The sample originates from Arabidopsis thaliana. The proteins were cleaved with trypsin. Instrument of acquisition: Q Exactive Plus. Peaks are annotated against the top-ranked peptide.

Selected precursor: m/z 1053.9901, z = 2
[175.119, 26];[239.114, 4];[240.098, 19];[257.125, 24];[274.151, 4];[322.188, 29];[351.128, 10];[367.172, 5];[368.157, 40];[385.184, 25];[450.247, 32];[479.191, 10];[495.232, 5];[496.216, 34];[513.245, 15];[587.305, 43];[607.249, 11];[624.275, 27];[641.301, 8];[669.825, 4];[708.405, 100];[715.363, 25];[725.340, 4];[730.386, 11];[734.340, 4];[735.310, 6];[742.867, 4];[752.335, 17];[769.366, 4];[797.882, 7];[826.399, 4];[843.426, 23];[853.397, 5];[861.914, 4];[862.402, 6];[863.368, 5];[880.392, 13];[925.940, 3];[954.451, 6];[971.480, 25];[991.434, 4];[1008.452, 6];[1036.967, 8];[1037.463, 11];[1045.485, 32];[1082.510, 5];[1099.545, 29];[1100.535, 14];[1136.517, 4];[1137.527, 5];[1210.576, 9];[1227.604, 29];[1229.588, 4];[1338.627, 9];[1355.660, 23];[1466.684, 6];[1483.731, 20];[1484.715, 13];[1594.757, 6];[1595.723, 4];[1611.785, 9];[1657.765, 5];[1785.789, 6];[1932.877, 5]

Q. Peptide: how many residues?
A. Residue count: 16.

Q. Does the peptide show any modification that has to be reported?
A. Yes. Modification entry: cyclisation to pyroglutamate on the N-terminus.

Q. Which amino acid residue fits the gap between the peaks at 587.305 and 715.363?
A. The gap is 128.058, which matches glutamine (Q), residue mass 128.059.

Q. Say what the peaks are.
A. 175.119 (y1), 322.188 (y2), 450.247 (y3), 587.305 (y4), 715.363 (y5), 843.426 (y6), 971.480 (y7), 1099.545 (y8), 1227.604 (y9), 1355.660 (y10), 1483.731 (y11), 1611.785 (y12), 240.098 (b2), 368.157 (b3), 496.216 (b4), 624.275 (b5), 752.335 (b6), 880.392 (b7), 1008.452 (b8), 1136.517 (b9), 1657.765 (b13), 1785.789 (b14), 1932.877 (b15), 826.399 (y6-NH3), 954.451 (y7-NH3), 1082.510 (y8-NH3), 1210.576 (y9-NH3), 1338.627 (y10-NH3), 669.825 (y10-NH3 2+), 1466.684 (y11-NH3), 1594.757 (y12-NH3), 797.882 (y12-NH3 2+), 861.914 (y13-NH3 2+), 925.940 (y14-NH3 2+), 351.128 (b3-NH3), 479.191 (b4-NH3), 607.249 (b5-NH3), 735.310 (b6-NH3), 863.368 (b7-NH3), 991.434 (b8-NH3), 1045.485 (precursor-NH3 2+), 257.125 (QQ internal), 385.184 (QQQ internal), 513.245 (QQQQ internal), 1137.527 (b9 isotope)

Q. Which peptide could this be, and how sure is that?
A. (pyro)-QQQQQQQQQQQQHQFR (99%)